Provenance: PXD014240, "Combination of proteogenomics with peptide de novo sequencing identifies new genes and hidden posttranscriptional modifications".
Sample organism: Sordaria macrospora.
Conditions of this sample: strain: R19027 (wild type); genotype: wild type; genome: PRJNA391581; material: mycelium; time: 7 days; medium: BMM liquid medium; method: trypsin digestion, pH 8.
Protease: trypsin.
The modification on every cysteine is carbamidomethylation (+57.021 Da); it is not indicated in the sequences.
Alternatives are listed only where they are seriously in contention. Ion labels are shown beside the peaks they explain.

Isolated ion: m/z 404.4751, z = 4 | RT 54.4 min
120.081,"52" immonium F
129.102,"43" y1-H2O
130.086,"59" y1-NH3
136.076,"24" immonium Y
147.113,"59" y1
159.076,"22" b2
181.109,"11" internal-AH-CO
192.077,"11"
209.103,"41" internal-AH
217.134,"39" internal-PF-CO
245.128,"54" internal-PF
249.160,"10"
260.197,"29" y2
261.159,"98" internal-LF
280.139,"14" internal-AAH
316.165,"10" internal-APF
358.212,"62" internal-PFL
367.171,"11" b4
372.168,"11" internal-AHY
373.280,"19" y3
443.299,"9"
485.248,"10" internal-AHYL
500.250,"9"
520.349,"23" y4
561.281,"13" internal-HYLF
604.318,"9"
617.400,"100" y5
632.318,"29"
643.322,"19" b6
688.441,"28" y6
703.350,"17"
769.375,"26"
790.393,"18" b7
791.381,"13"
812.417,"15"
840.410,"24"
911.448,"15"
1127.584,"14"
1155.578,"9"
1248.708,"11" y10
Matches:
#1 SAAHYLFHAPFLIK, almost certain
Formula: C80H115N19O17
Backbone bonds with an ion: 10 of 13
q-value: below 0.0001
Source protein: VPS9 domain-containing protein (SMACR_04942, A0A8S8ZCM2)
Order not fixed by the main ion series: S1-A2, A3-H4, Y5-L6